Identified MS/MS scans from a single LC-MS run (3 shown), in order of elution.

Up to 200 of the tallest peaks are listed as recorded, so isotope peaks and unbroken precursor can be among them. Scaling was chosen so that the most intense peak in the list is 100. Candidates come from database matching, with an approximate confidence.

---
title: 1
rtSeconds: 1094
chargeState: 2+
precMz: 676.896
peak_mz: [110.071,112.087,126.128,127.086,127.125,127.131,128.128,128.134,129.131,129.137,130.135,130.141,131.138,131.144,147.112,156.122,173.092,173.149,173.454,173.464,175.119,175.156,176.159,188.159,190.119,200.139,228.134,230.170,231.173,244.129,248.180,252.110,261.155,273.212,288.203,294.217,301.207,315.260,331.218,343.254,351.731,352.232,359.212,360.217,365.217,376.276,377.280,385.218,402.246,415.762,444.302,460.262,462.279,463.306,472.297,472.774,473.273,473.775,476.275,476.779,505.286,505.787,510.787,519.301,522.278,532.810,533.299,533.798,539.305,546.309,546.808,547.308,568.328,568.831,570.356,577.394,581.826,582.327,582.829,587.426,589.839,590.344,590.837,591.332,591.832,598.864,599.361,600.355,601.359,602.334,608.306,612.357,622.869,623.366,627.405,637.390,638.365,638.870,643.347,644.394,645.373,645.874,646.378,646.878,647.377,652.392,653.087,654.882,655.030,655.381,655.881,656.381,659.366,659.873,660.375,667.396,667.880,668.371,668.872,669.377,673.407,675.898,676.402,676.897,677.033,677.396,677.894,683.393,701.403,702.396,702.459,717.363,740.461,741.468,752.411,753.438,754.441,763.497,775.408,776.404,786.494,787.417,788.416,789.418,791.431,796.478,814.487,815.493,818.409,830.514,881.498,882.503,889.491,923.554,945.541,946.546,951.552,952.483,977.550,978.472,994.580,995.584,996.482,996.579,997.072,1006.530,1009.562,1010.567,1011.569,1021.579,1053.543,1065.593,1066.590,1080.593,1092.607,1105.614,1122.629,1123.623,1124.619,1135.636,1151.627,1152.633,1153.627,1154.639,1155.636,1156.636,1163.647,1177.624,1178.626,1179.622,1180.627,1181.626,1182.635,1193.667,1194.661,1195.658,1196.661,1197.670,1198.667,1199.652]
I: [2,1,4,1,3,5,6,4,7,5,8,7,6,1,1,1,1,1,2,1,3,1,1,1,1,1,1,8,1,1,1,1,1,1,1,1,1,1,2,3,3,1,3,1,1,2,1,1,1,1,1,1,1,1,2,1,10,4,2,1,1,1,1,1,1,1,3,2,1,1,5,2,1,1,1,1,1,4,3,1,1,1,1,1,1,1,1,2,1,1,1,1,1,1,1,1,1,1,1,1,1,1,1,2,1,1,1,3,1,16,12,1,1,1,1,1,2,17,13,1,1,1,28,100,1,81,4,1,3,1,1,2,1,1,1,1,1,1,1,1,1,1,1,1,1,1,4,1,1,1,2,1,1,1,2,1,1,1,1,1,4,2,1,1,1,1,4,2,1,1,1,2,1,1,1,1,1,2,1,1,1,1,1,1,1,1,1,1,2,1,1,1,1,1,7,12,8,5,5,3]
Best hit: [TMT6plex]-ELQTLHNLR, confident
Modified residues: a TMT 6/10/11-plex tag on the N-terminus
Bonds covered: 8 of 8
Fragment annotation: Imm-H (110.07) | Imm-R-NH3 (112.09) | reporter ion (126.13) | reporter ion (127.13) | reporter ion (127.13) | reporter ion (128.13) | reporter ion (128.13) | reporter ion (129.13) | reporter ion (129.14) | reporter ion (130.14) | reporter ion (130.14) | reporter ion (131.14) | reporter ion (131.14) | y1 (175.12) | tag ion (230.17) | tag ion M+1 (231.17) | y2 (288.20) | a1 (331.22) | b1 (359.21) | b1 M+1 (360.22) | y3-NH3 (385.22) | y3 (402.25) | a2 (444.30) | b2 (472.30) | b6²⁺ (476.28) | b6²⁺ M+1 (476.78) | y4-NH3 (522.28) | b7²⁺ (533.30) | b7²⁺ M+1 (533.80) | y4 (539.31) | b8²⁺ (589.84) | b8²⁺ M+1 (590.34) | b3 (600.36) | b3 M+1 (601.36) | y5 (652.39) | a4 (673.41) | parent²⁺ (676.90) | parent²⁺ M+1 (677.40) | parent²⁺ M+2 (677.89) | b4-H2O (683.39) | b4 (701.40) | y6 (753.44) | y6 M+1 (754.44) | a5 (786.49) | b5-H2O (796.48) | b5 (814.49) | b5 M+1 (815.49) | y7 (881.50) | y7 M+1 (882.50) | a6 (923.55) | b6 (951.55) | y8-NH3 (977.55) | y8 (994.58) | y8 M+1 (995.58) | y8 M+2 (996.58) | b7 (1065.59) | b7 M+1 (1066.59)
Probable second peptide in the scan: [TMT6plex]-ATAEDFNK[TMT6plex] [z=2] - y1 (376.28) | b4 (602.33) | y3 (637.39) | b5 (717.36) | y4 (752.41) | b7 (978.47) | y7 (1053.54)

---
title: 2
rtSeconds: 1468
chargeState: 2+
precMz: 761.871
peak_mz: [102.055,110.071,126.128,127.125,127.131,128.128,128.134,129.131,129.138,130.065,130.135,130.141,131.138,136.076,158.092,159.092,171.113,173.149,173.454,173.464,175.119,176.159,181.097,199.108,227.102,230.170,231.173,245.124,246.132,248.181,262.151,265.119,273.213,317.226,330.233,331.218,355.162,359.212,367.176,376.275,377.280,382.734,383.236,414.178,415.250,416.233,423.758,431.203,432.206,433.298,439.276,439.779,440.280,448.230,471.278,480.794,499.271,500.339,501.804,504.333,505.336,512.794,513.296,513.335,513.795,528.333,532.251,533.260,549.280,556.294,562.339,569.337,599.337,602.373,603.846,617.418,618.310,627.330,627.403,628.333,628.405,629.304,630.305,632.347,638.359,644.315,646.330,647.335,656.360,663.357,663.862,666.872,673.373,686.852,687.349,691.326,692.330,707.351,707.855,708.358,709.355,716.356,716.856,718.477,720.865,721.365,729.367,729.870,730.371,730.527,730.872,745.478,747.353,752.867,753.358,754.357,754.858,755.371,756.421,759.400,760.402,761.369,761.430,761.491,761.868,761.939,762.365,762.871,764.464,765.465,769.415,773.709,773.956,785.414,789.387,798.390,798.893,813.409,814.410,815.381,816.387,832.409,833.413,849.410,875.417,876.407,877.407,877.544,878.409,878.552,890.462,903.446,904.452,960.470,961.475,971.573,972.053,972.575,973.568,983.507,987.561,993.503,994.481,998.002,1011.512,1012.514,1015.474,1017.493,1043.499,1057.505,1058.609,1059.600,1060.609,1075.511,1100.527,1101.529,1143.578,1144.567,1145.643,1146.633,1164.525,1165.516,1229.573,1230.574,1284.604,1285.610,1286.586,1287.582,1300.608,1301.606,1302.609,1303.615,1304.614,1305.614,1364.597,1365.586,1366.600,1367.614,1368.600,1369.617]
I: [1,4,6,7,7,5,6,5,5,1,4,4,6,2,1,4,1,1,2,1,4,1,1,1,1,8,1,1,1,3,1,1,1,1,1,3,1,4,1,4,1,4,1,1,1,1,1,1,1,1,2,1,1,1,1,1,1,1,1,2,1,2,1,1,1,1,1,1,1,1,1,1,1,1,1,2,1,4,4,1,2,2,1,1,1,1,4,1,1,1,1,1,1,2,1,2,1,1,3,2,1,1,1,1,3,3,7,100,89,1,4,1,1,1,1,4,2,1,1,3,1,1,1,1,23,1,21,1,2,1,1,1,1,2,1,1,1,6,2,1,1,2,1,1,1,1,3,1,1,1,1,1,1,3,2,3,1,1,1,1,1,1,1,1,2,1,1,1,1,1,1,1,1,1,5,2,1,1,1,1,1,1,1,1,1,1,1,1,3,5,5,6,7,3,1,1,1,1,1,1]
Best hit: [TMT6plex]-EGM[Oxidation]GAWPTWSR, probable
Modified residues: a TMT 6/10/11-plex tag on the N-terminus and oxidation on M3
Bonds covered: 10 of 10
From protein: Lysozyme-like protein 4 (LYZL4, Q96KX0)
Position in protein: 119-129
Fragment annotation: Imm-E (102.06) | reporter ion (126.13) | reporter ion (127.13) | reporter ion (127.13) | reporter ion (128.13) | reporter ion (128.13) | reporter ion (129.13) | reporter ion (129.14) | reporter ion (130.14) | reporter ion (130.14) | reporter ion (131.14) | y1-NH3 (158.09) | Imm-W (159.09) | y1 (175.12) | tag ion (230.17) | tag ion M+1 (231.17) | y2-NH3 (245.12) | y2 (262.15) | a1 (331.22) | b1 (359.21) | b2 (416.23) | y3-NH3 (431.20) | y3-NH3 M+1 (432.21) | y3 (448.23) | b3-CH4SO (499.27) | y4-NH3 (532.25) | y4 (549.28) | b4-CH4SO (556.29) | b5-CH4SO (627.33) | b5-CH4SO M+1 (628.33) | y5-NH3 (629.30) | y5-NH3 M+1 (630.31) | y5 (646.33) | y5 M+1 (647.34) | b5 (691.33) | b5 M+1 (692.33) | parent-CH4SO²⁺ (729.87) | parent-CH4SO²⁺ M+1 (730.37) | parent-CH4SO²⁺ M+2 (730.87) | parent-H2O²⁺ (752.87) | parent-NH3²⁺ (753.36) | parent²⁺ (761.87) | parent²⁺ M+1 (762.37) | parent²⁺ M+2 (762.87) | b6-CH4SO (813.41) | b6-CH4SO M+1 (814.41) | y6-NH3 (815.38) | y6-NH3 M+1 (816.39) | y6 (832.41) | y6 M+1 (833.41) | a6 (849.41) | b6 (877.41) | b6 M+1 (878.41) | y7 (903.45) | y7 M+1 (904.45) | y8 (960.47) | y8 M+1 (961.48) | b8-CH4SO (1011.51) | b8-CH4SO M+1 (1012.51) | y9-CH4SO (1043.50) | b8-H2O (1057.51) | b8 (1075.51) | y10-CH4SO (1100.53) | y10-CH4SO M+1 (1101.53) | y10 (1164.53)

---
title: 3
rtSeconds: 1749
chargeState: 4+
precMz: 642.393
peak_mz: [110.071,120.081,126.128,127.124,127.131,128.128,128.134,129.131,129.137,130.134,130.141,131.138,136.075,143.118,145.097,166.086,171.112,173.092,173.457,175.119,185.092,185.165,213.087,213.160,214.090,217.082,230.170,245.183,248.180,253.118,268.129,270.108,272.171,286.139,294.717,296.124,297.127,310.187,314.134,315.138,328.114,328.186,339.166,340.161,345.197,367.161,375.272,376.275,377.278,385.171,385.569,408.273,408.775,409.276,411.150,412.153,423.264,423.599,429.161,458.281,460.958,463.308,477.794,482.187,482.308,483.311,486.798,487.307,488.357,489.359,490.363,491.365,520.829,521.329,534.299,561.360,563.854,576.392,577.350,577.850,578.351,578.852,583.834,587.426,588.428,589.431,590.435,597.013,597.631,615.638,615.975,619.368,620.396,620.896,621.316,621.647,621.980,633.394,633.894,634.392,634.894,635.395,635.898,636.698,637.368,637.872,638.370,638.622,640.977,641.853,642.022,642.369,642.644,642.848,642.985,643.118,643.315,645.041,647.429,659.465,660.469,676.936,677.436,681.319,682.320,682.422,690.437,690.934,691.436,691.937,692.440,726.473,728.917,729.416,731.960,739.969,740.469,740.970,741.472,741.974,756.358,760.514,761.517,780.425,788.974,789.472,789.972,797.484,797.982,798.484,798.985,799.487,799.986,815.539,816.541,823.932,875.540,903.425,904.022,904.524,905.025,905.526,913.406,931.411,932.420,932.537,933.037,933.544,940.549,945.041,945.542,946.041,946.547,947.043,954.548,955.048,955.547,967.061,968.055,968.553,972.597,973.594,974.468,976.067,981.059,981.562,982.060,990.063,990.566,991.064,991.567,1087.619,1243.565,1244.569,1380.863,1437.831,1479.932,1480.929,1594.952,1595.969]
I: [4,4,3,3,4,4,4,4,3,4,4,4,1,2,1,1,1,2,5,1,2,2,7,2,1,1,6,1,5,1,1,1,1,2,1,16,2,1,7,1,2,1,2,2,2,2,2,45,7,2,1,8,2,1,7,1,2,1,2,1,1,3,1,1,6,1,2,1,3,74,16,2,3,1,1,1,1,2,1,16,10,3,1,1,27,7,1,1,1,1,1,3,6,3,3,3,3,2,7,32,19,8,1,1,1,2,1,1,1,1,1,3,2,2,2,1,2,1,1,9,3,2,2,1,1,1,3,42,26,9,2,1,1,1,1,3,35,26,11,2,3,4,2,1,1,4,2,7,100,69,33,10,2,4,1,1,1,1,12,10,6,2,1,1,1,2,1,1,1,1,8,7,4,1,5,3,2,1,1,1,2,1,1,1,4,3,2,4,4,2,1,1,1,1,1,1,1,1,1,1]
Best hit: [TMT6plex]-DIK[TMT6plex]PQNLLVDPDTAVLK[TMT6plex], confident
Modified residues: a TMT 6/10/11-plex tag on the N-terminus, a TMT 6/10/11-plex tag on K3 and a TMT 6/10/11-plex tag on K17
Bonds covered: 15 of 16
From protein: Glycogen synthase kinase-3 alpha (GSK3A, P49840)
Position in protein: 244-260
Fragment annotation: reporter ion (126.13) | reporter ion (127.12) | reporter ion (127.13) | reporter ion (128.13) | reporter ion (128.13) | reporter ion (129.13) | reporter ion (129.14) | reporter ion (130.13) | reporter ion (130.14) | reporter ion (131.14) | int(AV-CO) (143.12) | int(TA-CO) (145.10) | int(AV) (171.11) | int(TA) (173.09) | int(DP-CO) (185.09) | int(LV-CO) (185.17) | int(DP) (213.09) | int(LV) (213.16) | int(DP) M+1 (214.09) | int(DT) (217.08) | tag ion (230.17) | y2²⁺ (245.18) | y3²⁺ (294.72) | int(PDT-H2O) (296.12) | int(PDT-H2O) M+1 (297.13) | int(PDT) (314.13) | int(PDT) M+1 (315.14) | int(DPD) (328.11) | int(LVD) (328.19) | int(PQN) (340.16) | b1 (345.20) | y1 (376.28) | y1 M+1 (377.28) | int(PDTA) (385.17) | b3²⁺ (408.27) | b3²⁺ M+1 (408.78) | b3²⁺ M+2 (409.28) | int(DPDT) (429.16) | b2 (458.28) | y7-H2O²⁺ (477.79) | y7²⁺ (486.80) | y2 (489.36) | y2 M+1 (490.36) | y2 M+2 (491.37) | b5²⁺ (520.83) | b5²⁺ M+1 (521.33) | b6²⁺ (577.85) | b6²⁺ M+1 (578.35) | b6²⁺ M+2 (578.85) | y3 (588.43) | y3 M+1 (589.43) | y3 M+2 (590.44) | b7²⁺ (634.39) | b7²⁺ M+1 (634.89) | b7²⁺ M+2 (635.40) | b7²⁺ M+3 (635.90) | y4 (659.47) | y4 M+1 (660.47) | b8-NH3²⁺ (682.42) | b8²⁺ (690.93) | b8²⁺ M+1 (691.44) | b8²⁺ M+2 (691.94) | b8²⁺ M+3 (692.44) | b9-NH3²⁺ (731.96) | b9²⁺ (740.47) | b9²⁺ M+1 (740.97) | b9²⁺ M+2 (741.47) | b9²⁺ M+3 (741.97) | y5 (760.51) | y5 M+1 (761.52) | b10-H2O²⁺ (788.97) | b10-NH3²⁺ (789.47) | b10-NH3²⁺ M+1 (789.97) | b10²⁺ (797.98) | b10²⁺ M+1 (798.48) | b10²⁺ M+2 (798.99) | b10²⁺ M+3 (799.49) | b3 (815.54) | b3 M+1 (816.54) | y6 (875.54) | b12²⁺ (904.02) | b12²⁺ M+1 (904.52) | b12²⁺ M+2 (905.03) | b12²⁺ M+3 (905.53) | b13-H2O²⁺ (945.54) | b13-H2O²⁺ M+1 (946.04) | b13-H2O²⁺ M+2 (946.55) | b13-H2O²⁺ M+3 (947.04) | b13²⁺ (954.55) | b13²⁺ M+1 (955.05) | b13²⁺ M+2 (955.55) | y7 (972.60) | y7 M+1 (973.59) | b14-H2O²⁺ (981.06) | b14-H2O²⁺ M+1 (981.56) | b14-H2O²⁺ M+2 (982.06) | b14²⁺ (990.06) | b14²⁺ M+1 (990.57) | b14²⁺ M+2 (991.06) | b14²⁺ M+3 (991.57) | y8 (1087.62) | b8 (1380.86) | b9 (1479.93) | b9 M+1 (1480.93) | b10 (1594.95)

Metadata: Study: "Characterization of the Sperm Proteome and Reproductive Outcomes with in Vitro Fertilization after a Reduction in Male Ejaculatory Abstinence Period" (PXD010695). Sample: Homo sapiens. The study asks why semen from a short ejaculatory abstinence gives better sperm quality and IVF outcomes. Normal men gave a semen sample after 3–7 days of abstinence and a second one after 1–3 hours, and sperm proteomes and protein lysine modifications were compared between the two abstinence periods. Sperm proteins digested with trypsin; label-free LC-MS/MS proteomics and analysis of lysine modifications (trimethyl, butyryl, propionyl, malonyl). Sample conditions: material: sperm from semen; clinical group: normal. Protease for the digest: trypsin. The mass spectrometer used was Orbitrap Fusion, with HCD as the fragmentation method.